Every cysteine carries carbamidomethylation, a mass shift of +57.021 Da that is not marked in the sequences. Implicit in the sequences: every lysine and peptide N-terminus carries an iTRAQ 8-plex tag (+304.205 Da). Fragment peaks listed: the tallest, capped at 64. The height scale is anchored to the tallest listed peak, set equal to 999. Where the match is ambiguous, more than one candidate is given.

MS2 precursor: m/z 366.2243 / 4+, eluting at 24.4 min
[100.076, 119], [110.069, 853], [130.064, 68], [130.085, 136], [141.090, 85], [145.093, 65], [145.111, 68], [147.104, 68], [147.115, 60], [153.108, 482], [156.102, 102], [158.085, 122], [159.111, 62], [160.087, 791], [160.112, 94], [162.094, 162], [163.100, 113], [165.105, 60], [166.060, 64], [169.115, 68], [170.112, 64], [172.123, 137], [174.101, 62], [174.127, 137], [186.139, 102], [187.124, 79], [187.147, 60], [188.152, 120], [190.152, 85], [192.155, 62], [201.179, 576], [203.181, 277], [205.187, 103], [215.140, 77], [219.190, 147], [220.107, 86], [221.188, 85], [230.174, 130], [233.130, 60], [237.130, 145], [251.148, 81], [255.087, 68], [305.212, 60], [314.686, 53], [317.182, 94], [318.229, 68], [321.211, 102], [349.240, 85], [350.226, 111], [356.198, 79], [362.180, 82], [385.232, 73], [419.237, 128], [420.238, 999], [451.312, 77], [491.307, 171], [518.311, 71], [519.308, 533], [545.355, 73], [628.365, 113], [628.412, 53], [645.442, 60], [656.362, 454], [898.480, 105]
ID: DVHLELK
Conf.: 99%
Next best: n/a
Modified residues: only the fixed ones
Monoisotopic mass: 1460.8812 Da
Backbone bonds with an ion: 6 of 6
Precursor neutral mass: 1460.868 Da
Residues the ladder does not order: none
Assigned peaks: {"y1": 451.312, "b1": 420.238, "b2": 519.308, "b3": 656.362, "b4++": 385.232, "b5": 898.480, "a2": 491.307, "a3": 628.365, "imm. H": 110.069, "tag ion": 305.212}

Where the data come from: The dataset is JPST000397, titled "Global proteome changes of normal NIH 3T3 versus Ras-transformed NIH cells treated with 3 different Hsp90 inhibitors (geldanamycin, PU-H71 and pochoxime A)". Sample source (organism): Mus musculus. The sample: material: cultured fibroblast cells; time: 24 h treatment; medium: DMEM with 10% fetal bovine serum; mixed in run: normal NIH-3T3 and Ras-transformed NIH-3T3 cells treated with vehicle (DMSO), geldanamycin, PU-H71 or pochoxime A. Protease for the digest: trypsin. Note that the instrument was TripleTOF 5600.